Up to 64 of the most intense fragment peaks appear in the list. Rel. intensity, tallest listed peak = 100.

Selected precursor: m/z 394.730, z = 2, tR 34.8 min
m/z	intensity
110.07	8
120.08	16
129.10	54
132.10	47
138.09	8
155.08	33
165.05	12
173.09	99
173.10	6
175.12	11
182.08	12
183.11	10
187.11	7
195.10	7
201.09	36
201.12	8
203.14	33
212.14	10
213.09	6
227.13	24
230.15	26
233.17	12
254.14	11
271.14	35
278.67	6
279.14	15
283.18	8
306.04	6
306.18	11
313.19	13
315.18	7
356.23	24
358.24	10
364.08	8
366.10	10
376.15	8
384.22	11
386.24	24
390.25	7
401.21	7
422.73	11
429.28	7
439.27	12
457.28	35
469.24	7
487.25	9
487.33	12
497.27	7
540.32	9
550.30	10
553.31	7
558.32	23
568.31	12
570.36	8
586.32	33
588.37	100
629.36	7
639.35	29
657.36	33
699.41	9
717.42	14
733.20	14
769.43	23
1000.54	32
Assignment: AETKGVAL
Reliability: confident
Mods: none
Explained intensity: 51%
Bond coverage: 6 of 7
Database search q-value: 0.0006
Source protein: Argininosuccinate lyase (ASL, P04424)
Location: 398-405
Organism: Homo sapiens
Peak labels: y1+ = 132.10, a2+ = 173.09, b2+ = 201.09, y2+ = 203.14, internal TK-H2O = 212.14, internal TK = 230.15, internal KGVA = 356.23, internal TKGV = 386.24, b5-H2O+ = 469.24, b5+ = 487.25, y5+ = 487.33, a6+ = 558.32, b6-H2O+ = 568.31, y6-H2O+ = 570.36, b6+ = 586.32, y6+ = 588.37, a7+ = 629.36, b7-H2O+ = 639.35, b7+ = 657.36, y7-H2O+ = 699.41, y7+ = 717.42

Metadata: The biological material was derived from Homo sapiens. The sample: material: primary tumor tissue (colon); clinical group: colorectal adenocarcinoma; extract: HLA class I peptides (W6/32 immunoprecipitation). No protease step here; the peptides were measured undigested. The mass spectrometer used for acquisition was Orbitrap Ascend.